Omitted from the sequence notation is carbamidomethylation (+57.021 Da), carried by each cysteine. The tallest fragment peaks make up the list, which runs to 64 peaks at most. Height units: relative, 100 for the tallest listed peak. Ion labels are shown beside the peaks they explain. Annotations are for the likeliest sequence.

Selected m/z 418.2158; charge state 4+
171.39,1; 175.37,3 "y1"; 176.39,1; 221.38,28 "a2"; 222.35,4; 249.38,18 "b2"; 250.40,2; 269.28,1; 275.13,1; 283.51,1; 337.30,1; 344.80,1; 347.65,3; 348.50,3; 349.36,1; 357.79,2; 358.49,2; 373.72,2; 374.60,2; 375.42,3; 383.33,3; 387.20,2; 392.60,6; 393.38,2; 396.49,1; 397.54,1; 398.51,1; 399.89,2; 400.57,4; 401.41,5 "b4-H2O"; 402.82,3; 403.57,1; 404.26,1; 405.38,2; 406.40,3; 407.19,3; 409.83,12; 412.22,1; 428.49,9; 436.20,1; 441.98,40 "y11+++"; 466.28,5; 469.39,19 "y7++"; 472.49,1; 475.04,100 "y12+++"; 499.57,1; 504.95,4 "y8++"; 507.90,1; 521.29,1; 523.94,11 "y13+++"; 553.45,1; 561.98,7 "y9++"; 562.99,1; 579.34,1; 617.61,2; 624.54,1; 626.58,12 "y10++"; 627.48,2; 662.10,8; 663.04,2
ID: TFVAENADEKPHRR
Match confidence: 0.99
Other possibilities: none in contention
PTMs: none
Calculated monoisotopic mass: 1668.8332 Da
Precursor error: +0.5 ppm
Intensity explained: 68%
Bonds covered: 8 of 13
Precursor neutral mass: 1668.834 Da
Residues the ladder does not order: D8-R13

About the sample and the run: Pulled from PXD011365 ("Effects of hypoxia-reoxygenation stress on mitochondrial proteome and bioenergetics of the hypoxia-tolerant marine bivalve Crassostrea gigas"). Material from Magallana gigas was analysed. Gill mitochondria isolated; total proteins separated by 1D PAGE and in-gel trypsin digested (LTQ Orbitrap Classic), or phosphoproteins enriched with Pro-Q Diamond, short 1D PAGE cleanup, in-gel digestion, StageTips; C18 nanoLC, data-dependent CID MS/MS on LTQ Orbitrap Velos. Experimental condition: material: gill mitochondria; extract: phosphoprotein-enriched mitochondrial proteins. Proteolysis: trypsin. The fragment scans are low resolution (about ±0.5 m/z).